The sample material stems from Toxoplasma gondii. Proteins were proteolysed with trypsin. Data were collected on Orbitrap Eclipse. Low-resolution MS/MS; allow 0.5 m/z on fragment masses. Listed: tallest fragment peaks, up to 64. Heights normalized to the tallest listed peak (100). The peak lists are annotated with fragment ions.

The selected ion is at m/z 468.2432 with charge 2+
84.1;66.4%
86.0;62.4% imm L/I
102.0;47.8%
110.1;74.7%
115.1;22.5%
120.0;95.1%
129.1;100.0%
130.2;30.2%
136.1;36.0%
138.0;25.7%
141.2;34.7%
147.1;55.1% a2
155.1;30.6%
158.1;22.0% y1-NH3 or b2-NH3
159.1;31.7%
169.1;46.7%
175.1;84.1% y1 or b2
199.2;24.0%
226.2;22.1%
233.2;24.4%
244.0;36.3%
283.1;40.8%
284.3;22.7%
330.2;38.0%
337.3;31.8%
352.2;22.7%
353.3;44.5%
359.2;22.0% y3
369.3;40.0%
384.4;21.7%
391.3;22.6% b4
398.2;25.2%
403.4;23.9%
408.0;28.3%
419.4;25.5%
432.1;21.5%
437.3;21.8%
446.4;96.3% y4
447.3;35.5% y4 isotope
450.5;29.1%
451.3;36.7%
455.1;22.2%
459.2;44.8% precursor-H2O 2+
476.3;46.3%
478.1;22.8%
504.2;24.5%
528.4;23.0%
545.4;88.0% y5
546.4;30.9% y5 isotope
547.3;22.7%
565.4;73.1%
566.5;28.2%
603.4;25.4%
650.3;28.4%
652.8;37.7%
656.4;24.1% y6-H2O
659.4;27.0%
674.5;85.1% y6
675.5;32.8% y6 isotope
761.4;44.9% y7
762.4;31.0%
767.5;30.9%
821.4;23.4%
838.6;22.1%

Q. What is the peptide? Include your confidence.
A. {"SSSEVSALR": 0.99}

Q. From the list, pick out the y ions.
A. y3, y4, y5, y6 and y7.